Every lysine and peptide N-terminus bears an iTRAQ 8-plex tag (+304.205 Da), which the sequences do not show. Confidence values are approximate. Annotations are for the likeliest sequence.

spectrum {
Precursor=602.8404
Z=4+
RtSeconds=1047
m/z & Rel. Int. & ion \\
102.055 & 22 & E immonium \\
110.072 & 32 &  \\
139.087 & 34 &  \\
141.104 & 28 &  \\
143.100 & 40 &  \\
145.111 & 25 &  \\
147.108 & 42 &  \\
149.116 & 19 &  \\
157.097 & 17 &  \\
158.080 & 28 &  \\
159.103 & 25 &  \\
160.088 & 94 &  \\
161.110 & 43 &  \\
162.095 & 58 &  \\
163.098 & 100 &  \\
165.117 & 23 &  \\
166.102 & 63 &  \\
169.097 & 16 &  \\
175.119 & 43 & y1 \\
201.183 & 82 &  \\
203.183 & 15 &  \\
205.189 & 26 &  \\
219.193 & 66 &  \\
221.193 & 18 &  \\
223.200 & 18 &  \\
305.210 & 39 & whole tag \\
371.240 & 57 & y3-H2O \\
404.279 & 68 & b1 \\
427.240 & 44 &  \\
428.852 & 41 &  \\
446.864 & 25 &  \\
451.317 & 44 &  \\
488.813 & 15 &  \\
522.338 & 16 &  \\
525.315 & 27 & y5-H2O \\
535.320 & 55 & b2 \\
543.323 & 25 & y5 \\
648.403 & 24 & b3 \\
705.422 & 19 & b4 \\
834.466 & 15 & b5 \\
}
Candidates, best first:
1) VMLGETNPAESKPGTIR, high
PTMs: only the fixed ones
Formula: C90[13C]14H178N28[15N]2O32S
Precursor error: -1.2 ppm
Share of listed intensity explained: 26%
Bond coverage: 7 of 16
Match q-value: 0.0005
Precursor neutral mass: 2407.332 Da
Order taken from the database: T6-K12, P13-I16

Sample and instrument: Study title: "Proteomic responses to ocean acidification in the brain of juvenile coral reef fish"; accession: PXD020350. Derived from Acanthochromis polyacanthus. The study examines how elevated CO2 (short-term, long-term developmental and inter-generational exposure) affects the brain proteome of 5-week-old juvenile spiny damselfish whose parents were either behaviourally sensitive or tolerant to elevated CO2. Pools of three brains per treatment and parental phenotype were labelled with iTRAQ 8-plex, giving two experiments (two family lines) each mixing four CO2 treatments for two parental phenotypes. Protease used: trypsin. The spectra were recorded on Q Exactive HF.